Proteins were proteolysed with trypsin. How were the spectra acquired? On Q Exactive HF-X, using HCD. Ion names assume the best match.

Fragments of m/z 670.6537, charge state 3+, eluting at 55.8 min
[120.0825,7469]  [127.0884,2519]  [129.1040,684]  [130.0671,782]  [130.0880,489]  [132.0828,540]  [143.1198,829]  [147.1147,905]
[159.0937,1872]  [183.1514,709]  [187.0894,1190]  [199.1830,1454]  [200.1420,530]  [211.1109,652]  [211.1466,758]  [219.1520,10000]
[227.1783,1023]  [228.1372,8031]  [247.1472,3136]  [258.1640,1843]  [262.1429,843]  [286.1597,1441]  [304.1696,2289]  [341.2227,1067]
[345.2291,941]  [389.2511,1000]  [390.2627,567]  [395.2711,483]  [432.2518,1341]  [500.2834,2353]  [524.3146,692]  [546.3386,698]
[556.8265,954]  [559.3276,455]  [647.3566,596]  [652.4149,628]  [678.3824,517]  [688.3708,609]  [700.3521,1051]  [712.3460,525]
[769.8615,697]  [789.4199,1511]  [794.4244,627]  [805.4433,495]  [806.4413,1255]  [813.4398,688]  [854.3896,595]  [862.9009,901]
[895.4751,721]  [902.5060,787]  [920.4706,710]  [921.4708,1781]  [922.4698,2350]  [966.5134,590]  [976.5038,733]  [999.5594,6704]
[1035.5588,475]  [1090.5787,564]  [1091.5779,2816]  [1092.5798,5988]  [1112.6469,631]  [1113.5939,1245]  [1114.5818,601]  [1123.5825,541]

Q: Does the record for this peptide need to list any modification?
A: Modifications to report: none.

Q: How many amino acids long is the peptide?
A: Its length is 16 residues.

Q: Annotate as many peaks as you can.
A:
y1: 147.1147
y6: 700.3521
y7: 813.4398
y8: 976.5038
y9: 1123.5825
y12^2: 712.3460
y13^2: 769.8615
y14^2: 862.9009
b2: 286.1597
y1-H2O: 129.1040
y1-NH3: 130.0880
y14-NH3^2: 854.3896
a2: 258.1640
imm. F: 120.0825
imm. W: 159.0937

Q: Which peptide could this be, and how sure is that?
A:
#1 VWWDGNEFYIHEMGVK (near certain)
Probably mixed in: IIFATFASNISR (2+, m/z 670.38): b2 227.1783, b5 546.3386, y6 647.3566, y7 794.4244, y8 895.4751, y9 966.5134